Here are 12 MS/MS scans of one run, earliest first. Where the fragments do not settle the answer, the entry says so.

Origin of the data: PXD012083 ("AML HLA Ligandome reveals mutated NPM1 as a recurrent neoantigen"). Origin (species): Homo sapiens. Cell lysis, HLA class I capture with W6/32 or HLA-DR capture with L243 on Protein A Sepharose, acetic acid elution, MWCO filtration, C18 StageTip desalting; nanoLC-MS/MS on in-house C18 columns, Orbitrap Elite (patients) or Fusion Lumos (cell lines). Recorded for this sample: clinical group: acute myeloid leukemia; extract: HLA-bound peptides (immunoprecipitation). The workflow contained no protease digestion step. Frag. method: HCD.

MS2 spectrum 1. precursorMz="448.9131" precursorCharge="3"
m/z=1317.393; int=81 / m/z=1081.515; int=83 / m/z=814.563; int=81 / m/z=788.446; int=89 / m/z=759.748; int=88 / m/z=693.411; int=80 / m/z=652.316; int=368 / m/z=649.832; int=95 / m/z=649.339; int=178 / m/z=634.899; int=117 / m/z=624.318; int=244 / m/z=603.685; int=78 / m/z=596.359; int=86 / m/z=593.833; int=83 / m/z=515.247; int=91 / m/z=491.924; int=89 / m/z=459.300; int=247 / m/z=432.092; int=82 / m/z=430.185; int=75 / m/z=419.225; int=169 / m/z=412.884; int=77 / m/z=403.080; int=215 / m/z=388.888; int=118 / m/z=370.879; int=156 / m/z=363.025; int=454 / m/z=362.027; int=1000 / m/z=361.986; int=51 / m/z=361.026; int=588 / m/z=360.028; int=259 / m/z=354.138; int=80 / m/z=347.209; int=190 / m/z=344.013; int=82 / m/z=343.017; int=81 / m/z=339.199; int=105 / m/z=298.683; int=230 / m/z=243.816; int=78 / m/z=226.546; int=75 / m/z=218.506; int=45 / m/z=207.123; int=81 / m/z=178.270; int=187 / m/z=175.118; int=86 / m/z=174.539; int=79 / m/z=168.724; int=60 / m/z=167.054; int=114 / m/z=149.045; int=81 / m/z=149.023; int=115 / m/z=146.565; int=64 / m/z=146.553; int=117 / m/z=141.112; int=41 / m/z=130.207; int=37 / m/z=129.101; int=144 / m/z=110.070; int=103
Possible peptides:
1) AARESHPHGVKR: 90%
Peak annotations:
ion	m/z
y1	175.118
y4	459.300
y5	596.359
y5++	298.683
y6	693.411
y6++	347.209
b6	652.316
a6	624.318
H immonium	110.070

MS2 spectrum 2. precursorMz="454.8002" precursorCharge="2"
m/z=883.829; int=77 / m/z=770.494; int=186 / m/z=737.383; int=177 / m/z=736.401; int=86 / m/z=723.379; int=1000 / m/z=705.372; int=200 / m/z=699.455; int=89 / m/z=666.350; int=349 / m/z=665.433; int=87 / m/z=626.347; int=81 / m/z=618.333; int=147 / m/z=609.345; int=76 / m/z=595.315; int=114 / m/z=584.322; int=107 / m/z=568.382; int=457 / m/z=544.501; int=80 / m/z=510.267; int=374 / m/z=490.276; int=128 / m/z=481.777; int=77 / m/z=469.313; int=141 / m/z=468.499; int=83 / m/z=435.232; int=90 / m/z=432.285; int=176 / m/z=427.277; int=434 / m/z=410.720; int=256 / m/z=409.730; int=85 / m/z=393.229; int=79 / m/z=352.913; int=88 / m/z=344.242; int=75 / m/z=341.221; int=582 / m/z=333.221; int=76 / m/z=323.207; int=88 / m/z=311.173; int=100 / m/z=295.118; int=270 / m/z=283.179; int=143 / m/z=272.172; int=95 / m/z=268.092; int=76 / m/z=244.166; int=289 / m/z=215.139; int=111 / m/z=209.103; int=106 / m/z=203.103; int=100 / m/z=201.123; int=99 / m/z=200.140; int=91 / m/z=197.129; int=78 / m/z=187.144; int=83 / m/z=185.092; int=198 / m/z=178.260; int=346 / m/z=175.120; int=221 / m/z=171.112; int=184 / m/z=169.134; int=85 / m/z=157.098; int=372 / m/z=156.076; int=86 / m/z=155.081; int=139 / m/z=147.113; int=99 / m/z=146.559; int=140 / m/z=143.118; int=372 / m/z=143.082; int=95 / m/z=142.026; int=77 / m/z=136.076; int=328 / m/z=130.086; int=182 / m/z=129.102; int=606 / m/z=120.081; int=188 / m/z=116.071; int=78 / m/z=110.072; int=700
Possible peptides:
1) GLAKVVPPK: 75%
2) KVIQVPPK: 5%
Different peptides fit this precursor.
Peak annotations, assuming the first:
ion	m/z
y1	147.113
y2	244.166
y3	341.221
b2	171.112
b5	469.313
b6	568.382
b7	665.433
b7++	333.221
y1-H2O	129.102
y1-NH3	130.086
y3-H2O	323.207
a2	143.118

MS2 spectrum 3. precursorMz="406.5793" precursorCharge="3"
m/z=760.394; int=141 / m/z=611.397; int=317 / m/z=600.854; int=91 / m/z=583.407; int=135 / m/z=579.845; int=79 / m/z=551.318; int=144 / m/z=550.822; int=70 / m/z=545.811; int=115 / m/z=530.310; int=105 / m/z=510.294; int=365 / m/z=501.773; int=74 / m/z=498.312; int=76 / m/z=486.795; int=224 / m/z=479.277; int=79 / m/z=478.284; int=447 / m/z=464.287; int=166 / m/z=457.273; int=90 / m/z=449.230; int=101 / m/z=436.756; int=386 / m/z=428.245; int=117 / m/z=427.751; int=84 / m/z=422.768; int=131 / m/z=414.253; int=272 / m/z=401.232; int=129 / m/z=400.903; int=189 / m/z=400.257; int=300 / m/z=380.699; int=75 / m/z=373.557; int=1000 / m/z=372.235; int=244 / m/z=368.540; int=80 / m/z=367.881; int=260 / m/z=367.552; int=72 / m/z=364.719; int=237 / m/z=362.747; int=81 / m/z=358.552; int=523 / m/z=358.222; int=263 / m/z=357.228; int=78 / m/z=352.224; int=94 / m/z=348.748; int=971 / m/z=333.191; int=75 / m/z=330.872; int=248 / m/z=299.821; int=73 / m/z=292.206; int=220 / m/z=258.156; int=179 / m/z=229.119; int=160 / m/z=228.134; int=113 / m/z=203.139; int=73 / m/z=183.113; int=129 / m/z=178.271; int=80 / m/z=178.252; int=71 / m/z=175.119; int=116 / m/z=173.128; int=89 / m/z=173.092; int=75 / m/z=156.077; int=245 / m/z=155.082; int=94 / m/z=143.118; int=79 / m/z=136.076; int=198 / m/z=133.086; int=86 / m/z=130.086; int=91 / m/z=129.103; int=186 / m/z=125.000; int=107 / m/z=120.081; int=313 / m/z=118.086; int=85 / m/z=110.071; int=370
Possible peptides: unidentified

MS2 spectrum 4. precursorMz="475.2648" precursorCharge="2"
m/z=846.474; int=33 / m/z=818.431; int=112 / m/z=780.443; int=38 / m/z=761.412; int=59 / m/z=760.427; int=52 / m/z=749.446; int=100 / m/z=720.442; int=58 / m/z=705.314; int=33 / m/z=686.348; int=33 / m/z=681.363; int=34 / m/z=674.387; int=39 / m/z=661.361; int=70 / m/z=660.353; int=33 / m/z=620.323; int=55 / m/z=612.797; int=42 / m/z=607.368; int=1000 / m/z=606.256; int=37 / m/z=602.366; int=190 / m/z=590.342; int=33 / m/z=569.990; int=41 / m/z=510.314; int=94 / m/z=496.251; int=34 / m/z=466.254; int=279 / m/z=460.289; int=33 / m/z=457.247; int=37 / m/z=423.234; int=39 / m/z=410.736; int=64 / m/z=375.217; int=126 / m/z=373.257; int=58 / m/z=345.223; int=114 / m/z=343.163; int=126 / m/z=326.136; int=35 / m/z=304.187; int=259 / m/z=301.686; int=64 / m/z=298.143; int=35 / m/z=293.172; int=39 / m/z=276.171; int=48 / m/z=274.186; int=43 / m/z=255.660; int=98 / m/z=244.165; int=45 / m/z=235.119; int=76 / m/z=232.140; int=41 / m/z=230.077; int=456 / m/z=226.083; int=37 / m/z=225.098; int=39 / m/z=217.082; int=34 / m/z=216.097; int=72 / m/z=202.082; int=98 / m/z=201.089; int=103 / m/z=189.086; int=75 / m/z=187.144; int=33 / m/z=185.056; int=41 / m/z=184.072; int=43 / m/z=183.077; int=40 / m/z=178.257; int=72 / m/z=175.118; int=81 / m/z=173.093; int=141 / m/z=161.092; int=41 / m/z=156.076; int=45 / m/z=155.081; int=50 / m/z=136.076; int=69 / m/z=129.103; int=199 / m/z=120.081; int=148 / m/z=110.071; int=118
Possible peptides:
1) NDIPHVVR: 95%
Peak annotations:
ion	m/z
y1	175.118
y2	274.186
y3	373.257
y4	510.314
y4++	255.660
y5	607.368
y5++	304.187
y6	720.442
b2	230.077
b3	343.163
y5-NH3	590.342
b3-NH3	326.136
a2	202.082
p-H2O++	466.254
internal PH	235.119
H immonium	110.071

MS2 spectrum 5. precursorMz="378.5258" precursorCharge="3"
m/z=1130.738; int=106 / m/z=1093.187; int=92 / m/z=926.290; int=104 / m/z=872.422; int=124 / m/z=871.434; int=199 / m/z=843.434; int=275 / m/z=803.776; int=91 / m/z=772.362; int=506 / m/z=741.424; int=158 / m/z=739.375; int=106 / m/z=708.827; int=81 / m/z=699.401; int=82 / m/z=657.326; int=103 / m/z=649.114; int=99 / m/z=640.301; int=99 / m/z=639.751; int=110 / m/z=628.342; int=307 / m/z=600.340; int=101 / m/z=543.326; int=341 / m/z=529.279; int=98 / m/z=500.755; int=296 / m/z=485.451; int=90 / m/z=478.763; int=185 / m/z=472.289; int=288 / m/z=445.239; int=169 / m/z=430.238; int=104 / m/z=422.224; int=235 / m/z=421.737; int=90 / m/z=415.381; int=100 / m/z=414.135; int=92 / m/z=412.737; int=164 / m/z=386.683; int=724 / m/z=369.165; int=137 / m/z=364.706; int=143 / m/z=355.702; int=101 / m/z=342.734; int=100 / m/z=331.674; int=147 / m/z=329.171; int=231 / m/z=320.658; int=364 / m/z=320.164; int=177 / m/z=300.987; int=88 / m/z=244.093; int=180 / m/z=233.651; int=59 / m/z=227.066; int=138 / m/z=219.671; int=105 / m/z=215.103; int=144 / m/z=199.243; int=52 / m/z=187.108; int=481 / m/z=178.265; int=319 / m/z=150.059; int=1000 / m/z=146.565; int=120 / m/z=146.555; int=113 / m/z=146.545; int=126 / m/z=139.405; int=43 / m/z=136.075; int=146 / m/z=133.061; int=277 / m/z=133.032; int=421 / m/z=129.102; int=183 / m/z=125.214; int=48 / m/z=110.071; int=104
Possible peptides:
1) SVREGQDVIM: 95%
Peak annotations:
ion	m/z
y1	150.059
b2	187.108
b5	529.279
b6	657.326
b6++	329.171
b7	772.362
b7++	386.683
b8	871.434
b6-NH3	640.301
b6-H2O++	320.164
b6-NH3++	320.658
a8	843.434

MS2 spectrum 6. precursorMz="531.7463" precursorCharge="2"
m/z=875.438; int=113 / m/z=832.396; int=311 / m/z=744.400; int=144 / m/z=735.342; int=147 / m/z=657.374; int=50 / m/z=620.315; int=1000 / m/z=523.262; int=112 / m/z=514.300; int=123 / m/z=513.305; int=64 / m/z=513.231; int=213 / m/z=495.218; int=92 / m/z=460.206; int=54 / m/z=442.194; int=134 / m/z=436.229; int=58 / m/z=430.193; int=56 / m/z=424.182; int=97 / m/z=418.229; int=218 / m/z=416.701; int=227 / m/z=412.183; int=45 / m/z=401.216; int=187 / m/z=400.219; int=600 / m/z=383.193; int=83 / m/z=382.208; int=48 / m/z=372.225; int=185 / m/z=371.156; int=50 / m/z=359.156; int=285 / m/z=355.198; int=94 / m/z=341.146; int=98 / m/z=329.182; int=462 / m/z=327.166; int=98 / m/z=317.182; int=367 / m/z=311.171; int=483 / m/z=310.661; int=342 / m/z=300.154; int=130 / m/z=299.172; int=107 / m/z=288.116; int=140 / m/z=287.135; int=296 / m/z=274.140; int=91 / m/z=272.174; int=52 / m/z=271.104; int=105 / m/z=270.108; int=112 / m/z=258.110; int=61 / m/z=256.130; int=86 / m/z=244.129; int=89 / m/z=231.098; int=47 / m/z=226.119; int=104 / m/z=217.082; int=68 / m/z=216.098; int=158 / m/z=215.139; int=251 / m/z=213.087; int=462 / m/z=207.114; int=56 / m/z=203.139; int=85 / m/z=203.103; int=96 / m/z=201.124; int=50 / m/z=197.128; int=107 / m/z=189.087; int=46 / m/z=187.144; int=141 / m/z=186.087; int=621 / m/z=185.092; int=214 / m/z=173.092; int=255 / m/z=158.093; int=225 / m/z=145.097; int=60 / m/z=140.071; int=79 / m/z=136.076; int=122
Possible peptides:
1) ETPDPSGGFR: 95%
Peak annotations:
ion	m/z
y4	436.229
y5	523.262
y6	620.315
y6++	310.661
y7	735.342
y8	832.396
y8++	416.701
b2	231.098
y1-NH3	158.093
b2-H2O	213.087
a2	203.103
a3	300.154

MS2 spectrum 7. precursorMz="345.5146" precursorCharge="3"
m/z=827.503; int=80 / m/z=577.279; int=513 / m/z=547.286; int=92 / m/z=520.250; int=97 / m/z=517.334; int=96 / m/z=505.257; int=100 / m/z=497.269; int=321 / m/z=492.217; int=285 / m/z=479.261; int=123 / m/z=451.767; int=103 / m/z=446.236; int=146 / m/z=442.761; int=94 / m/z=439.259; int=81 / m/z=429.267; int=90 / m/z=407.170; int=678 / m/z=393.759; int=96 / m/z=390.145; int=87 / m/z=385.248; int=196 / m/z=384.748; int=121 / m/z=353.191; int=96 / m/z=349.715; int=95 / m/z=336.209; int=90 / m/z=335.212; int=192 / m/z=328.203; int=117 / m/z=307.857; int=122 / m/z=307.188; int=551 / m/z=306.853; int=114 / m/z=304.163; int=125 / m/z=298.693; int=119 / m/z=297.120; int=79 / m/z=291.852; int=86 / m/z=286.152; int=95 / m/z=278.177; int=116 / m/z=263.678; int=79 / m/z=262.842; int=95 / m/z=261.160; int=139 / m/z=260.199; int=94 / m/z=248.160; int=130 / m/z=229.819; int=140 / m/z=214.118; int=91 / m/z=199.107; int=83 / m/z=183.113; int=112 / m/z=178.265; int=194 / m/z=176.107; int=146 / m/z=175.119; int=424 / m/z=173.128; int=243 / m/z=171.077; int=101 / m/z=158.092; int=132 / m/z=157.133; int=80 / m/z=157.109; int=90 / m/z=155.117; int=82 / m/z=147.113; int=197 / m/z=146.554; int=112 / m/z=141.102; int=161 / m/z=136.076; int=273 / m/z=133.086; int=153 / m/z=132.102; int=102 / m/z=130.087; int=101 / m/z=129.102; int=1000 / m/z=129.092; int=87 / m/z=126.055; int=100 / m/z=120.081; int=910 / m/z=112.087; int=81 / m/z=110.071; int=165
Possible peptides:
1) ESIKGLCER: 99%
Peak annotations:
ion	m/z
y1	175.119
y2	304.163
y3	407.170
y4	520.250
y5	577.279
y6++	353.191
y1-H2O	157.109
y1-NH3	158.092
y2-H2O	286.152
y3-NH3	390.145
b5-H2O	497.269
R-NH3 immonium	112.087

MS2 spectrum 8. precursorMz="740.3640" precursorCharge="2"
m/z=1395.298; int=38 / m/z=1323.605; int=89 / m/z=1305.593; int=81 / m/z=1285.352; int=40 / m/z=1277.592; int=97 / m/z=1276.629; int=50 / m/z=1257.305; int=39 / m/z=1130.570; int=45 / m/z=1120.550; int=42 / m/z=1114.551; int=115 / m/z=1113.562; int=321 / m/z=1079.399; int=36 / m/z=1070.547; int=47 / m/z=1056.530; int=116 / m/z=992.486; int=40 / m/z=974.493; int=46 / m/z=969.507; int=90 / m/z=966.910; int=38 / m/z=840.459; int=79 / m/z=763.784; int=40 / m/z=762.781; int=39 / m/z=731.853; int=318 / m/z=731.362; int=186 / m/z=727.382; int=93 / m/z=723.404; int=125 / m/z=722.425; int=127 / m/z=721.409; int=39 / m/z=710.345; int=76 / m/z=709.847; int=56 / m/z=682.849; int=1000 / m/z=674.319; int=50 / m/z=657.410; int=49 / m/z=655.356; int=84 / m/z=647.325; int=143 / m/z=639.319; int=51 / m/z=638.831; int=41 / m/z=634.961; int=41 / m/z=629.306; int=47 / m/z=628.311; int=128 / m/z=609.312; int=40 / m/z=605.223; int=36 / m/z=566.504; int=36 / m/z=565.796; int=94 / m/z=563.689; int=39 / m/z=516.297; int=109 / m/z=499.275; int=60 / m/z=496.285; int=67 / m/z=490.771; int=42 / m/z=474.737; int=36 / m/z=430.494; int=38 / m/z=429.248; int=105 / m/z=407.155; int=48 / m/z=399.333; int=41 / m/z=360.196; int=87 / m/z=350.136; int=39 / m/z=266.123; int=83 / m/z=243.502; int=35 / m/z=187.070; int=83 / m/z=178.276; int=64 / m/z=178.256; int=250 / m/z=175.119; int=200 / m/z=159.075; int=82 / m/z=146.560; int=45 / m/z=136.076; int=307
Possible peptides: no confident match

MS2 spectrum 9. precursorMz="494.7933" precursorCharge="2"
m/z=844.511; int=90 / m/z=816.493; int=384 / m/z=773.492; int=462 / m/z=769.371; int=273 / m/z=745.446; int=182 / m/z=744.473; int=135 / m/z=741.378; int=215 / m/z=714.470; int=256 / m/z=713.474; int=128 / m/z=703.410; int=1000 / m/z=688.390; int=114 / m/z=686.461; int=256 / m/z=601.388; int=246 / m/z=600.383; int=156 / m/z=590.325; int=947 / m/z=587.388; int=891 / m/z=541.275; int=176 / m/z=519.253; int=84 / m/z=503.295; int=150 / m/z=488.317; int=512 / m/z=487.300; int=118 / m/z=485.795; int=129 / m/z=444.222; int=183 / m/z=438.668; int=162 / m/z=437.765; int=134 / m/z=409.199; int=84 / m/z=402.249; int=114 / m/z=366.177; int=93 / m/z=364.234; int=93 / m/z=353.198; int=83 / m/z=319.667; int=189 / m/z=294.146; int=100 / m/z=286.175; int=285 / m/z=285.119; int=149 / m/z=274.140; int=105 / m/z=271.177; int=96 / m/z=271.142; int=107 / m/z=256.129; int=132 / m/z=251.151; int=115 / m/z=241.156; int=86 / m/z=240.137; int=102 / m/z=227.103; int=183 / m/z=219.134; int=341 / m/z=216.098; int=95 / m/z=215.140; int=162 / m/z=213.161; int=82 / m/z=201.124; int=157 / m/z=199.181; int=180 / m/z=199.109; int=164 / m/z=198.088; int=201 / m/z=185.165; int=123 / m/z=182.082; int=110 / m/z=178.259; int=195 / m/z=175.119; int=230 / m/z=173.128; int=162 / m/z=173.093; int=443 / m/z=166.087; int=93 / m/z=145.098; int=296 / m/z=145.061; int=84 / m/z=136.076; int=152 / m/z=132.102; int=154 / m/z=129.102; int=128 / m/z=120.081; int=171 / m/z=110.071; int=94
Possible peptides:
1) GSASVVTVLR: 98%
Peak annotations:
ion	m/z
y1	175.119
y4	488.317
y5	587.388
y6	686.461
y7	773.492
y8	844.511
b2	145.061
b3	216.098
y2-NH3	271.177
b3-H2O	198.088
b4-H2O	285.119
p-H2O++	485.795
internal SVV	286.175

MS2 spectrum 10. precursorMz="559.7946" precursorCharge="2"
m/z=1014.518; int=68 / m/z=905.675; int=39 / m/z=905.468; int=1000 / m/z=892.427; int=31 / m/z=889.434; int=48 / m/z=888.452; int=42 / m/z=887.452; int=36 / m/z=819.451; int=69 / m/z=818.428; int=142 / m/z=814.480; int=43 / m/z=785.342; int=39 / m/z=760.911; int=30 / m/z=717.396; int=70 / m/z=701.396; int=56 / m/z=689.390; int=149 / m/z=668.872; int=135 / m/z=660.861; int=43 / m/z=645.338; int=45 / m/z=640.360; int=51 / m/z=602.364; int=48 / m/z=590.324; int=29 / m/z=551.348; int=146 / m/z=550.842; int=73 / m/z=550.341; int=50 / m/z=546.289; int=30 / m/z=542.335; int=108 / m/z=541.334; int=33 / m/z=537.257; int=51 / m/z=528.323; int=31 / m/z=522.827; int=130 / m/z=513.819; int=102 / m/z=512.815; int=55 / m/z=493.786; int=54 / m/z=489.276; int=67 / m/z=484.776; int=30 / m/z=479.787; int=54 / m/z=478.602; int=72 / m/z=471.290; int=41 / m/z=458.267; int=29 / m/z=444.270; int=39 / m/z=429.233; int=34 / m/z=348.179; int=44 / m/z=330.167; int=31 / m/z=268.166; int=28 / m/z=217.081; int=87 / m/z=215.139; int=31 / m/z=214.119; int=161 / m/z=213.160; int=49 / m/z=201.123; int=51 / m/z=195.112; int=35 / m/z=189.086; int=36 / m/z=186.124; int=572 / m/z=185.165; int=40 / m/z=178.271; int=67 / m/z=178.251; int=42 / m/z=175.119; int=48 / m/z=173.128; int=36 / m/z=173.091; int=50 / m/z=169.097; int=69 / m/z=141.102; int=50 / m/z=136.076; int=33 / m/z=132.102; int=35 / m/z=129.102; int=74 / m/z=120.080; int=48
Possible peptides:
1) NVSESLNSLR: 99%
Peak annotations:
ion	m/z
y1	175.119
y4	489.276
y5	602.364
y6	689.390
y7	818.428
y8	905.468
b2	214.119
y8-H2O	887.452
y8-NH3	888.452
a2	186.124
internal SL-CO	173.128
internal SE-CO	189.086
internal SL	201.123
internal SE	217.081
internal ESL	330.167

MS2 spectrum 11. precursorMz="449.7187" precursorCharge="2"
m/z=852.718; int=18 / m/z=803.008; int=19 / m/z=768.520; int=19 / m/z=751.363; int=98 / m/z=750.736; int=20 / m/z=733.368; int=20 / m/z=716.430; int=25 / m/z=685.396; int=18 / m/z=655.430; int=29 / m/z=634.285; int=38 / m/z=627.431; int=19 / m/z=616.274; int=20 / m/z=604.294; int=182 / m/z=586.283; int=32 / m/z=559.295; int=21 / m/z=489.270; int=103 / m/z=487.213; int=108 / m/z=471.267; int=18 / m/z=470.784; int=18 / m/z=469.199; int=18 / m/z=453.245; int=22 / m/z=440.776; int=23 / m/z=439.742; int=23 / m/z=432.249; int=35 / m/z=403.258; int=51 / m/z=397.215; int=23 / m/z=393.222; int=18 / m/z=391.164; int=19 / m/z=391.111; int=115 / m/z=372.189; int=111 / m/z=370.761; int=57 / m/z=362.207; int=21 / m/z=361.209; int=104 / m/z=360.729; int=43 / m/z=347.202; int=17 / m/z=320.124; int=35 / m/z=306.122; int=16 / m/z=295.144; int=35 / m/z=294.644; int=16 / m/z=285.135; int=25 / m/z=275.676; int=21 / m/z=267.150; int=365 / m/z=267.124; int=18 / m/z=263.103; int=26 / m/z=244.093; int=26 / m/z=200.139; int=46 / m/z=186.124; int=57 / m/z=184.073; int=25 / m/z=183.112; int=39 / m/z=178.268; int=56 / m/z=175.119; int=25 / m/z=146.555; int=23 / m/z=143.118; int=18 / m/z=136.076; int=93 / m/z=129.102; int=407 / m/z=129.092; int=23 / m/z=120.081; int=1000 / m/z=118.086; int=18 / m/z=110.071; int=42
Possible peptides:
1) FFDGAKDV: 98%
Peak annotations:
ion	m/z
y1	118.086
y3	361.209
y4	432.249
y5	489.270
y6	604.294
y7	751.363
b2	295.144
y6-H2O	586.283
a2	267.150
internal AK	200.139
internal DGA	244.093
internal FD	263.103
internal FDG	320.124
internal DGAK	372.189
internal FDGA	391.164
F immonium	120.081

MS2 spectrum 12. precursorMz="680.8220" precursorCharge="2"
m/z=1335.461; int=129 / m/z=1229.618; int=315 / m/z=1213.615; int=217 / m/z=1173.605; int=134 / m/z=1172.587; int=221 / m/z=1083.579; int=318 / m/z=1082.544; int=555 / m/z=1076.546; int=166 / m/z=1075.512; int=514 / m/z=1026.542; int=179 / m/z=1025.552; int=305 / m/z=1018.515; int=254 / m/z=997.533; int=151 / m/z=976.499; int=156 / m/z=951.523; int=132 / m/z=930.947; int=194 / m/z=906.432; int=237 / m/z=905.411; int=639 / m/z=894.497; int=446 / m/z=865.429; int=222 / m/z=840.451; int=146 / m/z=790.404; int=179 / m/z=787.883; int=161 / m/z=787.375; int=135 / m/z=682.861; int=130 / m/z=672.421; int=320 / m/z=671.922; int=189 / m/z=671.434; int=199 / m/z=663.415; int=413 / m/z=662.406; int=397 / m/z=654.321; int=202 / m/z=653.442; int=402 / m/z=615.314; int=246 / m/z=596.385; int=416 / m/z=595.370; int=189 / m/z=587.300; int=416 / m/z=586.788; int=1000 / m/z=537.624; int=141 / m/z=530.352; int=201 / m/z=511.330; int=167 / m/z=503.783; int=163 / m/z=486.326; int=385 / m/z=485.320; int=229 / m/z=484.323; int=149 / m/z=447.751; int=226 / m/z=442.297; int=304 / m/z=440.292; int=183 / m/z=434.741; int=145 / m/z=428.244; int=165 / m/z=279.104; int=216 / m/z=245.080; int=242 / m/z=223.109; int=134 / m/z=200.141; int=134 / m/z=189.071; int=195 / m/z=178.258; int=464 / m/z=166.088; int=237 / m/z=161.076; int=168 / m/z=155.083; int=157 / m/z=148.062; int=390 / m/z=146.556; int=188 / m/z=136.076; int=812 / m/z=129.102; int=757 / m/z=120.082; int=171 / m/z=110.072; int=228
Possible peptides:
1) MGPGIDRLGGAGME: 99%
Peak annotations:
ion	m/z
y1	148.062
y2	279.104
y8	790.404
y9	905.411
y10	1018.515
y11	1075.512
y12	1172.587
y12++	586.788
y13	1229.618
y13++	615.314
b2	189.071
b8	840.451
b12	1082.544
b13	1213.615
a2	161.076